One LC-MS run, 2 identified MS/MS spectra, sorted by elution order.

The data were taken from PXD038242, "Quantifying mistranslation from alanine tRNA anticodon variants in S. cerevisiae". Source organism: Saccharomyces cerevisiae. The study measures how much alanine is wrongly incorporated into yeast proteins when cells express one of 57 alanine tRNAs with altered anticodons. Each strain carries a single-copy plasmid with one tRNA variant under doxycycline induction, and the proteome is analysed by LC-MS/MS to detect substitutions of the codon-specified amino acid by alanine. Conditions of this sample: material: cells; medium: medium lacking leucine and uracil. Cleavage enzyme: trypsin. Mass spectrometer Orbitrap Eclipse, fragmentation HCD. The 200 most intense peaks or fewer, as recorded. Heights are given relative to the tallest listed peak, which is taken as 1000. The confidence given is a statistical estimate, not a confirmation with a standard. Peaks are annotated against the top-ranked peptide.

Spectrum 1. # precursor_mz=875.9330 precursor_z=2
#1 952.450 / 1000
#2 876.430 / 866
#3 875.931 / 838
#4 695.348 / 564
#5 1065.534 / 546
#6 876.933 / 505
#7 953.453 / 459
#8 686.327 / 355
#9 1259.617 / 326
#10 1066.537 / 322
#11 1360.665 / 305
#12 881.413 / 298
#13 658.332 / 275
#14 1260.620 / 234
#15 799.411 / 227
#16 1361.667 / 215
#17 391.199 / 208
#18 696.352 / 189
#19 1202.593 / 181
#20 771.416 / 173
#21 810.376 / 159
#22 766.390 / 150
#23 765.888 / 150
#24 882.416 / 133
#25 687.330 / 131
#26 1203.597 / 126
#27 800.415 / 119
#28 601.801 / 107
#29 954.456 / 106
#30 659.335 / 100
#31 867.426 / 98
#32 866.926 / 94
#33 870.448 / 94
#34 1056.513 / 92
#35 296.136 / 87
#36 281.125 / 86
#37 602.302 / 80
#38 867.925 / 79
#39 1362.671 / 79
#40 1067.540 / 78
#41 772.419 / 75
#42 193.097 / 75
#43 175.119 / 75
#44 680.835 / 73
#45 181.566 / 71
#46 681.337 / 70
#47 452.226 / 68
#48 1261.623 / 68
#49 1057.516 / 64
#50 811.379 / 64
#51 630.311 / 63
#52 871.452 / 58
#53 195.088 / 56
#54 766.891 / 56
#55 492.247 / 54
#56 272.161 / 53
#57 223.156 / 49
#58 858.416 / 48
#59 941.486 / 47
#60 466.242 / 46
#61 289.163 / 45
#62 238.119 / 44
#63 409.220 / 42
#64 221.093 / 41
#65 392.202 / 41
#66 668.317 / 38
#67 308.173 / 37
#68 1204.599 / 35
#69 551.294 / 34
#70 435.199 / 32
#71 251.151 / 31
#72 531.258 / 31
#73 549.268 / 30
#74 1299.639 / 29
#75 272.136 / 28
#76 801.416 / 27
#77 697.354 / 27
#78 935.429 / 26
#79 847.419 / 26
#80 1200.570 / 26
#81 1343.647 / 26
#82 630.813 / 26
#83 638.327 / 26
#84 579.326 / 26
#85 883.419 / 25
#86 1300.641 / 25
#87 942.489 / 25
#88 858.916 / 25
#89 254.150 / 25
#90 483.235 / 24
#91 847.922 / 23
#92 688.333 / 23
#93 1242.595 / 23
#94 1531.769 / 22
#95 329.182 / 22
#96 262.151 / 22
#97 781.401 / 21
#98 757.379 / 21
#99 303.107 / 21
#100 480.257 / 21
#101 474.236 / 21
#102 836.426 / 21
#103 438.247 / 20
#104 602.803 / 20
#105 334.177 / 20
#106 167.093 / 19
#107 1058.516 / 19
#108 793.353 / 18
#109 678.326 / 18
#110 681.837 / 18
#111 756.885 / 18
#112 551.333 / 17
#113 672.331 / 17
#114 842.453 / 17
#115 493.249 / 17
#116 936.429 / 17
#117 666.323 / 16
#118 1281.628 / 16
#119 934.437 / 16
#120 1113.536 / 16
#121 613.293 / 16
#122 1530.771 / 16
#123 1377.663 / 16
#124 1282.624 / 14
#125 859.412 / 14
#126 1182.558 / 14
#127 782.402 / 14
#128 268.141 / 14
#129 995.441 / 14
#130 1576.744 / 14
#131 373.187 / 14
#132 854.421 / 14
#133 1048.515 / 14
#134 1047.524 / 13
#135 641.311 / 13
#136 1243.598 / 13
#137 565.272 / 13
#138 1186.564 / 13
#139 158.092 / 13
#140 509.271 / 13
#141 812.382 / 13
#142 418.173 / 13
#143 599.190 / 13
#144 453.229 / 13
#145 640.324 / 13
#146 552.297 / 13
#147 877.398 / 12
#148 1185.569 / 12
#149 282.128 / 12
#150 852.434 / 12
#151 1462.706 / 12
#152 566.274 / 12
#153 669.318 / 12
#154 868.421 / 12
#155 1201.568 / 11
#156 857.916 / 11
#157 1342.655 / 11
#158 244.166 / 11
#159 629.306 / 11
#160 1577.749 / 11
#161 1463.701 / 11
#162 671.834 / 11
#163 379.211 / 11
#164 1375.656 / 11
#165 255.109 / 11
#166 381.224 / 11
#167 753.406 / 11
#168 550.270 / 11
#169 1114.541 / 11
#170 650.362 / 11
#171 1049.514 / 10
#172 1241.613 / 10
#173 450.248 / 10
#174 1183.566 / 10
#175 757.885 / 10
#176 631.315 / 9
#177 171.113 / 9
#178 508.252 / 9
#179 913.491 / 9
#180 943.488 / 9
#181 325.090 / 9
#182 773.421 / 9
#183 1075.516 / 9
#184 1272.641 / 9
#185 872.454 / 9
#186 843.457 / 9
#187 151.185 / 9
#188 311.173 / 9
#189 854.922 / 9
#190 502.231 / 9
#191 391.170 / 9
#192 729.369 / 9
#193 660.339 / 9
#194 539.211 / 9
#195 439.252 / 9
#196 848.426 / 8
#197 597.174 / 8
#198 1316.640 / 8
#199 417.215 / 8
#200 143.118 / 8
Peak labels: 175.119 y1 +R, 289.163 y2 +N, 452.226 y3 +Y, 551.294 y4 +V, 638.327 y5 +S, 695.348 y6 +G, 810.376 y7 +D, 881.413 y8 +A, 952.450 y9 +A, 1065.534 y10 +I, 1202.593 y11 +H, 601.801 y11²⁺, 1259.617 y12 +G, 630.311 y12²⁺, 1360.665 y13 +T, 680.835 y13²⁺, 1530.771 y14 +K(+42.01), 765.888 y14²⁺, 847.419 y15²⁺ +Y, 221.093 b2 +GY, 391.199 b3 +K(+42.01), 492.247 b4 +T, 549.268 b5 +G, 686.327 b6 +H, 799.411 b7 +I, 870.448 b8 +A, 941.486 b9 +A, 1056.513 b10 +D, 1113.536 b11 +G, 1200.570 b12 +S, 1299.639 b13 +V, 1462.706 b14 +Y, 1576.744 b15 +N, 158.092 y1-NH3, 272.136 y2-NH3, 435.199 y3-NH3, 678.326 y6-NH3, 793.353 y7-NH3, 934.437 y9-H2O, 935.429 y9-NH3, 1047.524 y10-H2O, 1048.515 y10-NH3, 1185.569 y11-NH3, 1241.613 y12-H2O, 1242.595 y12-NH3, 1342.655 y13-H2O, 1343.647 y13-NH3, 671.834 y13-H2O²⁺, 756.885 y14-H2O²⁺, 757.379 y14-NH3²⁺, 373.187 b3-H2O, 474.236 b4-H2O, 531.258 b5-H2O, 668.317 b6-H2O, 781.401 b7-H2O, 852.434 b8-H2O, 1182.558 b12-H2O, 1281.628 b13-H2O, 641.311 b13-H2O²⁺, 193.097 a2, 658.332 a6, 771.416 a7, 842.453 a8, 913.491 a9, 866.926 parent-H2O²⁺, 875.931 parent²⁺, 167.093 internal GH-CO, 195.088 internal GH, 223.156 internal HI-CO, 244.166 internal K(+42.01)T-CO, 251.151 internal HI, 254.150 internal K(+42.01)T-H2O, 272.161 internal K(+42.01)T, 296.136 internal TGH, 308.173 internal GHI, 311.173 internal K(+42.01)TG-H2O, 329.182 internal K(+42.01)TG, 334.177 internal YK(+42.01), 379.211 internal GHIA, 409.220 internal TGHI, 466.242 internal K(+42.01)TGH, 143.118 imm. K(ac), 392.202 b3+i, 453.229 y3+i, 493.249 b4+i, 550.270 b5+i, 552.297 y4+i, 602.302 y11²⁺+i, 602.803 y11²⁺+2i, 630.813 y12²⁺+i, 631.315 y12²⁺+2i, 659.335 a6+i, 660.339 a6+2i, 669.318 b6-H2O+i, 672.331 y13-H2O²⁺+i, 681.337 y13²⁺+i, 681.837 y13²⁺+2i, 687.330 b6+i, 688.333 b6+2i, 696.352 y6+i, 697.354 y6+2i, 757.885 y14-NH3²⁺+i, 766.390 y14²⁺+i, 766.891 y14²⁺+2i, 772.419 a7+i, 773.421 a7+2i, 782.402 b7-H2O+i, 800.415 b7+i, 801.416 b7+2i, 811.379 y7+i, 812.382 y7+2i, 843.457 a8+i, 847.922 y15²⁺+i, 848.426 y15²⁺+2i, 867.426 parent-H2O²⁺+i, 867.925 parent-H2O²⁺+2i, 868.421 parent-H2O²⁺+3i, 871.452 b8+i, 872.454 b8+2i, 876.430 parent²⁺+i, 876.933 parent²⁺+2i, 882.416 y8+i, 883.419 y8+2i, 936.429 y9-NH3+i, 942.489 b9+i, 943.488 b9+2i, 953.453 y9+i, 954.456 y9+2i, 1049.514 y10-NH3+i, 1057.516 b10+i, 1058.516 b10+2i, 1066.537 y10+i, 1067.540 y10+2i, 1114.541 b11+i, 1183.566 b12-H2O+i, 1186.564 y11-NH3+i, 1201.568 b12+i, 1203.597 y11+i, 1204.599 y11+2i, 1243.598 y12-NH3+i, 1260.620 y12+i, 1261.623 y12+2i, 1282.624 b13-H2O+i, 1300.641 b13+i, 1361.667 y13+i, 1362.671 y13+2i, 1463.701 b14+i, 1531.769 y14+i, 1577.749 b15+i
Best candidate: GYK(+42.01)TGHIAADGSVYNR, secure, 99%

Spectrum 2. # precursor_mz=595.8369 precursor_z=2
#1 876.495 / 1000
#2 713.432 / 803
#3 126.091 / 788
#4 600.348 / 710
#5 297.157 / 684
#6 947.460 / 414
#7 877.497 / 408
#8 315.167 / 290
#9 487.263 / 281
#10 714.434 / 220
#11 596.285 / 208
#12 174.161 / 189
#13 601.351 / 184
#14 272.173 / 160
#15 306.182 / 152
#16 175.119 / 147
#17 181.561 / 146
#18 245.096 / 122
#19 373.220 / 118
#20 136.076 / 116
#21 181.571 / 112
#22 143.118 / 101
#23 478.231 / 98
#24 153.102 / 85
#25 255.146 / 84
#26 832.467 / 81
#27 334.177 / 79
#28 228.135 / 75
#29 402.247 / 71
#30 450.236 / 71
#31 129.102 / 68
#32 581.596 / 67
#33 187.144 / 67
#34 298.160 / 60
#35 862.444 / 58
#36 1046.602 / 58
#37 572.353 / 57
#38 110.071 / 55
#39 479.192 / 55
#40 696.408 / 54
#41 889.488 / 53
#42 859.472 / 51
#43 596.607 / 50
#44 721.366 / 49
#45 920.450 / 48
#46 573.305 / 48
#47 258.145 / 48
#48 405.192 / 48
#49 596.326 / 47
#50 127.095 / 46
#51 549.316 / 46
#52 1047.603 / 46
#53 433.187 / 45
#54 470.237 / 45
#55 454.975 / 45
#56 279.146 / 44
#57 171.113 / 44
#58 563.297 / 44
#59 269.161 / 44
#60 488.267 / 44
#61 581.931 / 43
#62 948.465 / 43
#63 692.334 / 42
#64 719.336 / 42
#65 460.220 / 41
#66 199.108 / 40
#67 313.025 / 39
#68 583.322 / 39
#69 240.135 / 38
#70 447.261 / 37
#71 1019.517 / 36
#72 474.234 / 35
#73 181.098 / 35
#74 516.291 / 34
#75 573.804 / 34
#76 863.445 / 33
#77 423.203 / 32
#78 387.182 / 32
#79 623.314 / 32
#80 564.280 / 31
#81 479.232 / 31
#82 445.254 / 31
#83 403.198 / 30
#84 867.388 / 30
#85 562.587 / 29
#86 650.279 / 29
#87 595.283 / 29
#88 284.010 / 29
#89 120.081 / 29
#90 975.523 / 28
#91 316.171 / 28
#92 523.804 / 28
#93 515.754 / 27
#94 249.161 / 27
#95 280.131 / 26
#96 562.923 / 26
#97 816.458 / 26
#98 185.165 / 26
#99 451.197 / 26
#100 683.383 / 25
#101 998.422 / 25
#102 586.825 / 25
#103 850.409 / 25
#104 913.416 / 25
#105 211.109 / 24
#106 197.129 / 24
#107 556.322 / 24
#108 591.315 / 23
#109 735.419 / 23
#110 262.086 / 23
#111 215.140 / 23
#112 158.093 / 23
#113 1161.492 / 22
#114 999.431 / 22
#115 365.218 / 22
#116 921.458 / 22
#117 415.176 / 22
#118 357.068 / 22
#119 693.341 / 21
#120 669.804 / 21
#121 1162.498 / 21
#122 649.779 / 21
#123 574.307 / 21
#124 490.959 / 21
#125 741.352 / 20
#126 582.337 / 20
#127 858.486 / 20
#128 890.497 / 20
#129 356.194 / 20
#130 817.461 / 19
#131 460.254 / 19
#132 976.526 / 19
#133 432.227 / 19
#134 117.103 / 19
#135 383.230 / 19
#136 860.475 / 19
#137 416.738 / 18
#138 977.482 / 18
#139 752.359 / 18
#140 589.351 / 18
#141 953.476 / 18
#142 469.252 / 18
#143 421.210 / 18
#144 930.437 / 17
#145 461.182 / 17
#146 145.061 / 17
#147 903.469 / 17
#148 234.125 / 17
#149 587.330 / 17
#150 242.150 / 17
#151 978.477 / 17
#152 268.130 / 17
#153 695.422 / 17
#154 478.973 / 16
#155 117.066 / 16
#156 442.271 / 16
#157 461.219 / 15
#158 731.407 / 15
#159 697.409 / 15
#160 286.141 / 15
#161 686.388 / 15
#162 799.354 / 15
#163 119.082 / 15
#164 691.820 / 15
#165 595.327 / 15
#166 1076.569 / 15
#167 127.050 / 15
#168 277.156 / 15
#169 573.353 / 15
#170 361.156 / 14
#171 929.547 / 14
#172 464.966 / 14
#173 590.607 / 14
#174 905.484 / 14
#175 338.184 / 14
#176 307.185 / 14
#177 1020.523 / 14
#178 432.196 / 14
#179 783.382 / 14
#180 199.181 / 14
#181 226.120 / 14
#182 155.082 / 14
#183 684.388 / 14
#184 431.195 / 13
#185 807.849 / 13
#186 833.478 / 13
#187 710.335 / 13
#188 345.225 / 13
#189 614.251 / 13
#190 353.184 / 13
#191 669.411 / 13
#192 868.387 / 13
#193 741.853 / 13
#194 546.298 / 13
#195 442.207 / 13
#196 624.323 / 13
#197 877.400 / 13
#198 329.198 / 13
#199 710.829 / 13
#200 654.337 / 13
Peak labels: 175.119 y1 +R, 272.173 y2 +P, 373.220 y3 +T, 487.263 y4 +N, 600.348 y5 +L, 713.432 y6 +I, 876.495 y7 +Y, 1046.602 y8 +K(+42.01), 523.804 y8²⁺, 145.061 b2 +GS, 315.167 b3 +K(+42.01), 478.231 b4 +Y, 591.315 b5 +I, 460.254 b8²⁺ +LNT, 158.093 y1-NH3, 255.146 y2-NH3, 356.194 y3-NH3, 469.252 y4-H2O, 470.237 y4-NH3, 582.337 y5-H2O, 583.322 y5-NH3, 695.422 y6-H2O, 696.408 y6-NH3, 858.486 y7-H2O, 859.472 y7-NH3, 127.050 b2-H2O, 297.157 b3-H2O, 460.220 b4-H2O, 573.305 b5-H2O, 686.388 b6-H2O, 117.066 a2, 450.236 a4, 586.825 parent-H2O²⁺, 171.113 internal TP-CO, 181.098 internal TP-H2O, 199.108 internal TP, 228.135 internal LN, 240.135 internal SK(+42.01)-H2O, 249.161 internal YI-CO, 258.145 internal SK(+42.01), 277.156 internal YI, 306.182 internal K(+42.01)Y-CO, 334.177 internal K(+42.01)Y, 403.198 internal SK(+42.01)Y-H2O, 421.210 internal SK(+42.01)Y, 447.261 internal K(+42.01)YI, 126.091 imm. K(ac)-NH3, 136.076 imm. Y, 143.118 imm. K(ac), 127.095 imm. K(ac)-NH3+i, 298.160 b3-H2O+i, 307.185 internal K(+42.01)Y-CO+i, 316.171 b3+i, 461.219 b4-H2O+i, 479.232 b4+i, 488.267 y4+i, 574.307 b5-H2O+i, 587.330 parent-H2O²⁺+i, 601.351 y5+i, 697.409 y6-NH3+i, 714.434 y6+i, 860.475 y7-NH3+i, 877.497 y7+i, 1047.603 y8+i
Best candidate: GSK(+42.01)YILNTPR, probable, 90%